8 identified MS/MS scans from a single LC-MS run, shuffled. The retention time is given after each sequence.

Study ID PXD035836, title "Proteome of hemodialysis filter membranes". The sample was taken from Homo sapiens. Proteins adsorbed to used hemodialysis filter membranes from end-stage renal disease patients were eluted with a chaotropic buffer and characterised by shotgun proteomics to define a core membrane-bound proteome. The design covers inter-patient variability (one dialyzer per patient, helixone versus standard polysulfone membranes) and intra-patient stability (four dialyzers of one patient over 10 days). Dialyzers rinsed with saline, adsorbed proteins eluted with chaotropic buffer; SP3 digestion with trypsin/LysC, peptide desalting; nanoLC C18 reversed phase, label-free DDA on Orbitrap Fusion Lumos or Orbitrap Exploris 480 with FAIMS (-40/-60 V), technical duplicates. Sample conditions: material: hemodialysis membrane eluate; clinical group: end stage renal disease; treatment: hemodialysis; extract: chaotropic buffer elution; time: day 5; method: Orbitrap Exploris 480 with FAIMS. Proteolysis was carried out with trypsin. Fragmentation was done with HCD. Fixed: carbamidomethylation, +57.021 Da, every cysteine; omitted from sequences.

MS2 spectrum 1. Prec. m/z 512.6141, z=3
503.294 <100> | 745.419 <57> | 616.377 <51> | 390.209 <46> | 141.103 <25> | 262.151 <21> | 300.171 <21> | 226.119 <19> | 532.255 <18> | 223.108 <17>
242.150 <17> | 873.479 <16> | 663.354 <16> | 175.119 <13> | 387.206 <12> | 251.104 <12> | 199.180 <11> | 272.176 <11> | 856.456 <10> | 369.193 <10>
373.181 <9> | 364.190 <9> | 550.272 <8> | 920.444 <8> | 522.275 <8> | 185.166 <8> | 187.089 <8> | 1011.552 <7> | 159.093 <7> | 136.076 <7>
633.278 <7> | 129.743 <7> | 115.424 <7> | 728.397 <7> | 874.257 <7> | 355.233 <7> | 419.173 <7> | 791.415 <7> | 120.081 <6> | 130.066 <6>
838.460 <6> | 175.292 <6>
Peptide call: LWSYLQELLQSR
Confidence in the match: 0.99
Annotated peaks:
503.294,y4
745.419,y6
616.377,y5
390.209,y3
262.151,y2
300.171,b2
532.255,b4-H2O
223.108,int(SY-CO)
242.150,int(LQ)
873.479,y7
663.354,b5
175.119,y1
387.206,b3
251.104,int(SY)
272.176,a2
856.456,y7-NH3
369.193,b3-H2O
373.181,y3-NH3
550.272,b4
920.444,b7
522.275,a4
159.093,imm W
136.076,imm Y
728.397,y6-NH3
355.233,int(LLQ)
791.415,b6
RT (min): 96.6

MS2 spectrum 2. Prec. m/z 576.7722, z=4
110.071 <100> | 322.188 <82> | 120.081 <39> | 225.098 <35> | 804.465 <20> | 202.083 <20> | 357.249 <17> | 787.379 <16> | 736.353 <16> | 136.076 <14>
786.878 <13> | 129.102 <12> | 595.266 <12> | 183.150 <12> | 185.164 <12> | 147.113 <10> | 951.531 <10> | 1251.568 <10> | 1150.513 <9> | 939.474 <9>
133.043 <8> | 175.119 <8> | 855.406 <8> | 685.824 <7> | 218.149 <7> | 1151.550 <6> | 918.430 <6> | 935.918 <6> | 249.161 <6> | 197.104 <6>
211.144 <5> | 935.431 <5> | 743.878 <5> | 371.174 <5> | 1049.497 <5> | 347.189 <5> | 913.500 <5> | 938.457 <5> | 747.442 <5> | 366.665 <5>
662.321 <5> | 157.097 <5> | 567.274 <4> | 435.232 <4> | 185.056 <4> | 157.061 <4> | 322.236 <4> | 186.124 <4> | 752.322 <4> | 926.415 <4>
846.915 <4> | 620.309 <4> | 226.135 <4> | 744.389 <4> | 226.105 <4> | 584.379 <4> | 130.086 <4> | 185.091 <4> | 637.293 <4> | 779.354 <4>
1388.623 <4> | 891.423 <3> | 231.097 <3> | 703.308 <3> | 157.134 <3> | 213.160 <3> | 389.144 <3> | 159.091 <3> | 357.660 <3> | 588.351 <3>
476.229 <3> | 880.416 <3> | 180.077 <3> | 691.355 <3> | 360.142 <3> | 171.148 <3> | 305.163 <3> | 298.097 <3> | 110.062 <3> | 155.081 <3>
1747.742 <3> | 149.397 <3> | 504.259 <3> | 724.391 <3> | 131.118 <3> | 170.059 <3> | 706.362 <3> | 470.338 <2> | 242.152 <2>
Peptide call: HSPICHTTMAFLRDEADFR
Confidence in the match: 0.99
Annotated peaks:
110.071,imm H
322.188,y2
120.081,imm F
225.098,b2
787.379,y13++ isotope
736.353,y12++
786.878,y13++
595.266,b5
183.150,int(PI-CO)
133.043,imm C(cam)
175.119,y1
855.406,y14++
685.824,y11++
1151.550,y9-NH3
197.104,a2
211.144,int(PI)
935.431,y15++
371.174,int(PIC)
366.665,b6++
157.097,int(SP-CO)
567.274,a5
435.232,b4
752.322,y6
926.415,y15-H2O++
620.309,y10++
185.091,int(SP)
637.293,y5
357.660,b6-H2O++
305.163,y2-NH3
298.097,int(CH)
Looks chimeric with: SNFGYNIPLK (2+, m/z 576.81): y1 147.113, b2 202.083, y3 357.249, y5 584.379, y6 747.442, y7 804.465, y8 951.531
RT (min): 60.7

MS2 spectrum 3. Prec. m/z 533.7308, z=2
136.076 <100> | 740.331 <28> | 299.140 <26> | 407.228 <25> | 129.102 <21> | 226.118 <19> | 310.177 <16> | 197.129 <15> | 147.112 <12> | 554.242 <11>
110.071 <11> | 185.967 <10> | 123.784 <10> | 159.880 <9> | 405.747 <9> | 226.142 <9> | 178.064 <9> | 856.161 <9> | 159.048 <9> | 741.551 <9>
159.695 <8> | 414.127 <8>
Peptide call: YYWDEYK
Confidence in the match: 0.98
Annotated peaks:
136.076,imm Y
740.331,y5
299.140,a2
129.102,y1-H2O
310.177,y2
147.112,y1
554.242,y4
RT (min): 55.3

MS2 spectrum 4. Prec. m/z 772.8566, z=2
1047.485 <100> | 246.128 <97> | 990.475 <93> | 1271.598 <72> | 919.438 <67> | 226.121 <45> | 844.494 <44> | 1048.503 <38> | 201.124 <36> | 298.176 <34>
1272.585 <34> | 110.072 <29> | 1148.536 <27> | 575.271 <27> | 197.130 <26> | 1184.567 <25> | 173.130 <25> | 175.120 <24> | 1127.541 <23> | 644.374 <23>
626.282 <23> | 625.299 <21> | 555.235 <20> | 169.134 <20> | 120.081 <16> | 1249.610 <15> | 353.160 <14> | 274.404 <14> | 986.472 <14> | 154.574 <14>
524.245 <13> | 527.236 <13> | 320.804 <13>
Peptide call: CISGHAFFYTGER
Confidence in the match: 0.99
Annotated peaks:
246.128,a2
990.475,y8
1271.598,y11
919.438,y7
201.124,int(IS)
110.072,imm H
1184.567,y10
173.130,int(IS-CO)
175.120,y1
1127.541,y9
626.282,b6
625.299,y5
555.235,b5
120.081,imm F
353.160,int(SGHA)
RT (min): 50.5

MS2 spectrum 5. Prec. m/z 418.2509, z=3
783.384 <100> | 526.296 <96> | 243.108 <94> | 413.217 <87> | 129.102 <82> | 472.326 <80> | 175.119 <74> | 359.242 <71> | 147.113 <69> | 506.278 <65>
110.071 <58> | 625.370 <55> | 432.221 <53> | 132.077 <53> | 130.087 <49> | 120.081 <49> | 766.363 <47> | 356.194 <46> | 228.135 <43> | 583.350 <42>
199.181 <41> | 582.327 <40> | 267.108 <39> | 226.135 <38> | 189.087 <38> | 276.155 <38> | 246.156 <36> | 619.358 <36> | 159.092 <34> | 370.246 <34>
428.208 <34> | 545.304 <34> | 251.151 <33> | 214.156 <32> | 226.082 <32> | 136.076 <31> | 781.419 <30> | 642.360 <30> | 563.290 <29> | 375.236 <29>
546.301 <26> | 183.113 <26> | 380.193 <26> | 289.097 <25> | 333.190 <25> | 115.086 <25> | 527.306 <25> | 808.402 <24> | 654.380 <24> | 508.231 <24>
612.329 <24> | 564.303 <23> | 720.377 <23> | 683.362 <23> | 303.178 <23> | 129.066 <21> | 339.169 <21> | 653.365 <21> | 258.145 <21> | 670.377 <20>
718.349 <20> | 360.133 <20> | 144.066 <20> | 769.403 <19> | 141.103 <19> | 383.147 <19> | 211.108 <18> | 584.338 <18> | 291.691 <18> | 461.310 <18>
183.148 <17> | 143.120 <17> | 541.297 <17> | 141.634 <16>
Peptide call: KQLPDAQLLAR
Confidence in the match: 0.99
Annotated peaks:
472.326,y4
175.119,y1
359.242,y3
625.370,a6
120.081,b2-H2O++
582.327,b5
246.156,y2
370.246,b3
781.419,b7
653.365,b6
RT (min): 41.6

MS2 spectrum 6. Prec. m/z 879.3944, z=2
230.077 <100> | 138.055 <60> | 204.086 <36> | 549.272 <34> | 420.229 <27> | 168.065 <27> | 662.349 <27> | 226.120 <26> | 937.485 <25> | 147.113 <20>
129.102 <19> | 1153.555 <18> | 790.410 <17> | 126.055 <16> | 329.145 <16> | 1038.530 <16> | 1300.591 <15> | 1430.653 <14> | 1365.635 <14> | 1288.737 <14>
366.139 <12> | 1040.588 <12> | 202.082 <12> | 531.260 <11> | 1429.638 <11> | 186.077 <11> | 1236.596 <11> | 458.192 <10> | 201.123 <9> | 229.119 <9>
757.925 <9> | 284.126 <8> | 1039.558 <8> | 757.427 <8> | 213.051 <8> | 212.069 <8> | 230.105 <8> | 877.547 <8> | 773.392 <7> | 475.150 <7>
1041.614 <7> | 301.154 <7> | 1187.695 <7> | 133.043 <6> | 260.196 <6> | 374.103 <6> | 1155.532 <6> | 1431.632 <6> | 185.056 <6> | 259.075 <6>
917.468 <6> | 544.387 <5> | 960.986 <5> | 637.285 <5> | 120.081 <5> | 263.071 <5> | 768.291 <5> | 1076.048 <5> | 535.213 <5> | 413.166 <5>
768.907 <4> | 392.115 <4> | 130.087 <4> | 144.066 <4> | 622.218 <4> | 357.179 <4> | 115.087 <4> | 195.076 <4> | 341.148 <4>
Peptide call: DNVEM(ox)DTFQIECLK
Confidence in the match: 0.99
Annotated peaks:
230.077,b2
549.272,y4
420.229,y3
662.349,y5
937.485,y7
147.113,y1
129.102,y1-H2O
1153.555,y9
790.410,y6
329.145,b3
1038.530,y8
1300.591,y10
1430.653,y11 isotope
1365.635,y11-CH4SO
202.082,a2
531.260,y4-H2O
1429.638,y11
1236.596,y10-CH4SO
458.192,b4
201.123,int(VE-CO)
229.119,int(VE)
213.051,b2-NH3
212.069,b2-H2O
773.392,y6-NH3
301.154,a3
133.043,imm C(cam)
260.196,y2
374.103,int(EM(ox)D-H2O)
120.081,imm F
263.071,int(M(ox)D)
392.115,int(EM(ox)D)
130.087,y1-NH3
RT (min): 67.5

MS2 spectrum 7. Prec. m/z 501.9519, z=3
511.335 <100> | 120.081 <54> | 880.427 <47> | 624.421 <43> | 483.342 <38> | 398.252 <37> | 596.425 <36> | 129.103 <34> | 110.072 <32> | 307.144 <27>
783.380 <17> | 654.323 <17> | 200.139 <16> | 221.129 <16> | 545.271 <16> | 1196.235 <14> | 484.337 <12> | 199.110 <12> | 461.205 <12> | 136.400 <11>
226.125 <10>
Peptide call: RLQLLPESFICK
Confidence in the match: 0.99
Annotated peaks:
511.335,b4
120.081,imm F
880.427,y7
624.421,b5
483.342,a4
398.252,b3
596.425,a5
129.103,y1-H2O
307.144,y2
783.380,y6
654.323,y5
461.205,int(PESF)
RT (min): 75.7

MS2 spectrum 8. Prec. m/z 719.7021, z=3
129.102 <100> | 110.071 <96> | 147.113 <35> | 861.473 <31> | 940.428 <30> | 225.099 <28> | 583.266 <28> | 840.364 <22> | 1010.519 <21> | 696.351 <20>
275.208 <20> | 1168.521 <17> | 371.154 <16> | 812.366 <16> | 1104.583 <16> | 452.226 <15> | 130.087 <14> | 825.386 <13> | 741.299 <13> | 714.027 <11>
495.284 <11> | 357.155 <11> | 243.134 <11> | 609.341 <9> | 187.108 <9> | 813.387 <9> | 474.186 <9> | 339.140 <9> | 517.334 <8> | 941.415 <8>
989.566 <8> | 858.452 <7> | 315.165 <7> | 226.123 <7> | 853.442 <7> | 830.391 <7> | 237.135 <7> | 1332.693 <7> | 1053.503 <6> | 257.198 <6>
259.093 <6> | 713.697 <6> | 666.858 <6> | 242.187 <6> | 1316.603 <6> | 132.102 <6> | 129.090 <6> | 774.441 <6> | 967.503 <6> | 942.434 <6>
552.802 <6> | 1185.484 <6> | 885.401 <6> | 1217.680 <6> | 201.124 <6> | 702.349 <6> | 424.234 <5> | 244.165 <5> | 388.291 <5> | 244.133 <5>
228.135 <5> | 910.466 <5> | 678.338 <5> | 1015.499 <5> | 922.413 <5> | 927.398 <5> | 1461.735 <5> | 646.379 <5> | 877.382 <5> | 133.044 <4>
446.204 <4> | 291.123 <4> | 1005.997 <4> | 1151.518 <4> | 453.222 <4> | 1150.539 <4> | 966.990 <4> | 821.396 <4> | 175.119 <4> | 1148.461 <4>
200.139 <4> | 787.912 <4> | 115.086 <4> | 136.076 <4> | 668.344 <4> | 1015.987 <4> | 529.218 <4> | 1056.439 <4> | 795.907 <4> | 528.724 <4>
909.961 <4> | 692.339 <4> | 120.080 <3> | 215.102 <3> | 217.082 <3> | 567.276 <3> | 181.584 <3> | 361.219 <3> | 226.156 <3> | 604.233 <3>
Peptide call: HSNLMLEDLDKSQEEIKK
Confidence in the match: 0.99
Annotated peaks:
129.102,y1-H2O
110.071,imm H
147.113,y1
861.473,y7
940.428,b8
225.099,b2
583.266,b5
1010.519,y17++
696.351,b6
275.208,y2
1168.521,b10
812.366,b14-NH3++
1104.583,y9
452.226,b4
130.087,y1-NH3
825.386,b7
714.027,precursor-NH3+++
495.284,y8++
243.134,int(LE)
609.341,y10++
474.186,int(SQEE)
339.140,b3
517.334,y4
989.566,y8
315.165,int(SNL)
853.442,y14++
1332.693,y11
1053.503,b9
257.198,y2-H2O
259.093,int(EE)
713.697,precursor-H2O+++
666.858,y11++
242.187,int(IK)
774.441,y6
552.802,y9++
885.401,b15++
1217.680,y10
388.291,y3
228.135,int(NL)
678.338,b6-H2O
922.413,b8-H2O
1461.735,y12
646.379,y5
446.204,int(SNLM)
1005.997,b17++
1151.518,b10-NH3
1150.539,b10-H2O
966.990,y16++
200.139,int(NL-CO)
787.912,y13++
692.339,b12++
RT (min): 47.9